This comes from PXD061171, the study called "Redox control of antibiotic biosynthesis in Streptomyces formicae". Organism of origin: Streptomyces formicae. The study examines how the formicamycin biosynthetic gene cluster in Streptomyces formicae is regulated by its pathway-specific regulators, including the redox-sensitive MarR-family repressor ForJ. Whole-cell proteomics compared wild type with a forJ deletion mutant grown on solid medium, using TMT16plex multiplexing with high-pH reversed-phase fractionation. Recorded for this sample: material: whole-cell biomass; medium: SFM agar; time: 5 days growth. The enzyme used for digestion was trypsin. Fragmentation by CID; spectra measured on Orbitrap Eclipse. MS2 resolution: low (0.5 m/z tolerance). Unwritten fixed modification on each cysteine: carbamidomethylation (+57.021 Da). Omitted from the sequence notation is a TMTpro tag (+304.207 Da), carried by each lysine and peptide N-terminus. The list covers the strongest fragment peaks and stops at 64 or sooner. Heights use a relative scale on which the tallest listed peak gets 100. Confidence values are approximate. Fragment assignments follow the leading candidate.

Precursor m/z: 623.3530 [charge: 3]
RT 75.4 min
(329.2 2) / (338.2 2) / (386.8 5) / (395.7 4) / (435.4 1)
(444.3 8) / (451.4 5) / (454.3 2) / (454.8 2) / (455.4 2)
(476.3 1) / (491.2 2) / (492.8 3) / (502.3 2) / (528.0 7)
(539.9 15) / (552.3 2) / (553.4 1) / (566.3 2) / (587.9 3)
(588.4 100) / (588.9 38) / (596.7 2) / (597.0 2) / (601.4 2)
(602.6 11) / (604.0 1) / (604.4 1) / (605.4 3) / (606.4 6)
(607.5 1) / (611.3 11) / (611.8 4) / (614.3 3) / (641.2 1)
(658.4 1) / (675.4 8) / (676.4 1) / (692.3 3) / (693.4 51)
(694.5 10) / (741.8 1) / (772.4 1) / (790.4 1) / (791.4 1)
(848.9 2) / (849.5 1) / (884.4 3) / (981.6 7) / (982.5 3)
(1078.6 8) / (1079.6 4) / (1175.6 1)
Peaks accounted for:
y9²⁺: 491.2
b7²⁺: 492.8
y10²⁺: 539.9
y11²⁺: 588.4
b9-H2O²⁺: 597.0
b3: 606.4
b3 13C: 607.5
b4-H2O: 675.4
b4-H2O 13C: 676.4
b4: 693.4
b4 13C: 694.5
y8: 884.4
y9: 981.6
y9 13C: 982.5
y10: 1078.6
y10 13C: 1079.6
Call: SITSPPPPEALDALR
Confidence: probable
Modified residues: only the fixed ones
Explained intensity: 61%
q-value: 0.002
Protein match: Transcriptional regulator, AraC family (KY5_2932, A0A291Q826)
Residues: 99-113
Taxon: Streptomyces formicae
Precursor neutral mass: 1867.037 Da
Stretches of unproven order: S1-T3, P8-R15